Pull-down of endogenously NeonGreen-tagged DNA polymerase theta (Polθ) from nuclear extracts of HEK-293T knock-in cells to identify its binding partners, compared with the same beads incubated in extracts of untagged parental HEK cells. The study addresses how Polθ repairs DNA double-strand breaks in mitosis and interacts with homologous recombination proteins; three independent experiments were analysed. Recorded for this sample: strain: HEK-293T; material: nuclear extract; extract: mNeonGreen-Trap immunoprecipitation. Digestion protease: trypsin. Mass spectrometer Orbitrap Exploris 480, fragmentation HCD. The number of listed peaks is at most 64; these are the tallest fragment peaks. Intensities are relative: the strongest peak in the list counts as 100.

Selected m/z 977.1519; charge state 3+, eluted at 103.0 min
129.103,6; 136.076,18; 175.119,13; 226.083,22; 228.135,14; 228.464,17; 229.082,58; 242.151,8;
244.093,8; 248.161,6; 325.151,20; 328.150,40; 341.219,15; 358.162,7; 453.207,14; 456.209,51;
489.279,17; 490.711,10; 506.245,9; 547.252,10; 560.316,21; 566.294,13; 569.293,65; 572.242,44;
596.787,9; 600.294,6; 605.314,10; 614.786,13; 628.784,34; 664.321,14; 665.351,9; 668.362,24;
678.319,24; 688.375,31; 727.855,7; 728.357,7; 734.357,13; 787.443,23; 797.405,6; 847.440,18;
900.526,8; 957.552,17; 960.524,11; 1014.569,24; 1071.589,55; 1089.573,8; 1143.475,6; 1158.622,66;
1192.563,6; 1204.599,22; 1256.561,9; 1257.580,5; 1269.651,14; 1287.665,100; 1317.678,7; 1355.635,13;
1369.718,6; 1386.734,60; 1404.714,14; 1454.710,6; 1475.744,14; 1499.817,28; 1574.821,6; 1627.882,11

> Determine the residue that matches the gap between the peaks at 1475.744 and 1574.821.
The separation is 99.077, consistent with valine (V) at residue mass 99.068.

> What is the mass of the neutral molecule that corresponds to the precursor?
2928.434 Da; that is (m/z − 1.00728) times 3.

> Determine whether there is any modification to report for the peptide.
Modifications to report: none.

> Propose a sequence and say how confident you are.
YPEMLQEHDLVVASLDELLEVEETK (99%)

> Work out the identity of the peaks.
572.242 (b9^2), 628.784 (b10^2), 678.319 (b11^2), 1204.599 (y10), 136.076 (Imm-Y), 847.440 (y7), 1475.744 (y13), 1404.714 (y12), 1355.635 (b11), 734.357 (y6), 960.524 (y8), 605.314 (y5), 506.245 (y4), 1256.561 (b10), 1089.573 (y9), 1317.678 (y11), 728.357 (b12^2 iso1), 358.162 (internal LDE), 727.855 (b12^2), 248.161 (y2), 1454.710 (b12), 129.103 (y1-H2O), 1574.821 (y14), 1143.475 (b9)

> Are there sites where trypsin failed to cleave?
No, none.

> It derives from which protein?
Cytoskeleton-associated protein 2-like (CKAP2L, Q8IYA6), residues 700 to 724.

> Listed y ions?
y2, y4, y5, y6, y7, y8, y9, y10, y11, y12, y13 and y14.

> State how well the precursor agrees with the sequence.
theoretical_mz=977.1511; error=+0.8 ppm.